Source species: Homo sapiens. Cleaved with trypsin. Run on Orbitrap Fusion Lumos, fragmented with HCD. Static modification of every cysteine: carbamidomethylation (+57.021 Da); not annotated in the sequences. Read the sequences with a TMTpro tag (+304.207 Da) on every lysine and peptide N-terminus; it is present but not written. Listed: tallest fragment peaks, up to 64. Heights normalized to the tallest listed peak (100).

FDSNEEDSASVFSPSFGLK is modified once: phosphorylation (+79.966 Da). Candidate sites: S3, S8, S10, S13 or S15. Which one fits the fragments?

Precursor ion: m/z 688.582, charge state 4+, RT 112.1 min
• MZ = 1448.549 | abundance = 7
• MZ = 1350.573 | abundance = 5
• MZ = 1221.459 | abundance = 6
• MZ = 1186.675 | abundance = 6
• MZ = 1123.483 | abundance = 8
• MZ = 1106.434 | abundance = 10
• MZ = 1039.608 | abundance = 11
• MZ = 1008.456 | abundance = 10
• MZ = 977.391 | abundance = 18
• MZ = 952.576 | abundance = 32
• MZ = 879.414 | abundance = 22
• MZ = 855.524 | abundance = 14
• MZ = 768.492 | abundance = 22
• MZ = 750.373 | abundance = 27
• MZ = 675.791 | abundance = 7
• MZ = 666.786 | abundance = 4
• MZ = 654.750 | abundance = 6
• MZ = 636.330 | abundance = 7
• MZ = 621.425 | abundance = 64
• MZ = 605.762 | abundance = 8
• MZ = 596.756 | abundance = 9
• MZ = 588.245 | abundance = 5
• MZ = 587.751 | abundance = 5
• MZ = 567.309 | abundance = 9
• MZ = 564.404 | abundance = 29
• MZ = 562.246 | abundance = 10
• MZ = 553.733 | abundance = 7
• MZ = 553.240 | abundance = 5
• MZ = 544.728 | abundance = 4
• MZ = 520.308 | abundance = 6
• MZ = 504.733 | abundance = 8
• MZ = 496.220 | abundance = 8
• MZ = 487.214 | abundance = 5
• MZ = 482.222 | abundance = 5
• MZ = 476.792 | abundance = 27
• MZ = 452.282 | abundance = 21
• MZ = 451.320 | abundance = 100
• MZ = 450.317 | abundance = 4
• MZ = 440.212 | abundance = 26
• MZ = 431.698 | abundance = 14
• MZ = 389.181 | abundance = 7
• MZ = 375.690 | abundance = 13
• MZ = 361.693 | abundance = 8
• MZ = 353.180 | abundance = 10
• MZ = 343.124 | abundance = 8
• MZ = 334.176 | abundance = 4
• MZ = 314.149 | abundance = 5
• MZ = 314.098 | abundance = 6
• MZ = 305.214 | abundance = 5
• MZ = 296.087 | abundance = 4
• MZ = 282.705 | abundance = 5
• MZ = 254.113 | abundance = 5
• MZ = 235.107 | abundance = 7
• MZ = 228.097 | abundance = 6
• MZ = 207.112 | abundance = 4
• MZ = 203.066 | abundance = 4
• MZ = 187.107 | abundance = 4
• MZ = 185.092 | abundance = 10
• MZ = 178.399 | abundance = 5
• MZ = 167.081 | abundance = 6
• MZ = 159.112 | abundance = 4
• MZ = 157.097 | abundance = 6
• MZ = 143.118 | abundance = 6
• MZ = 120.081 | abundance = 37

On the basis of b5 at 977.391, b6 at 1106.434 and b7 at 1221.459, the site that fits is S3, not S8. b5 at 977.391, b6 at 1106.434 and b7 at 1221.459 can be explained by S3 but not by S10. The signal assigned to b5 at 977.391, y7 at 1039.608 and b6 at 1106.434 is compatible with S3 and not with S13. FDS[+79.9663]NEEDSASVFSPSFGLK, modified at S3.

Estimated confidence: confident
Identified fragments: 120.081 -> imm(F); 157.097 -> internal SP-CO; 159.112 -> internal SV-CO; 167.081 -> internal SP-H2O; 185.092 -> internal SP; 187.107 -> internal SV; 203.066 -> internal DS; 207.112 -> internal FS-CO; 235.107 -> internal FS; 282.705 -> y2²⁺; 305.214 -> tag ion; 334.176 -> internal SVF; 389.181 -> internal PSFG; 451.320 -> y1; 452.282 -> b1; 476.792 -> y6²⁺; 520.308 -> y7²⁺; 564.404 -> y2; 567.309 -> b2; 621.425 -> y3; 636.330 -> b3-H3PO4; 750.373 -> b4-H3PO4; 768.492 -> y4; 855.524 -> y5; 879.414 -> b5-H3PO4; 952.576 -> y6; 977.391 -> b5; 1008.456 -> b6-H3PO4; 1039.608 -> y7; 1106.434 -> b6; 1123.483 -> b7-H3PO4; 1186.675 -> y8; 1221.459 -> b7; 1448.549 -> b10-H2O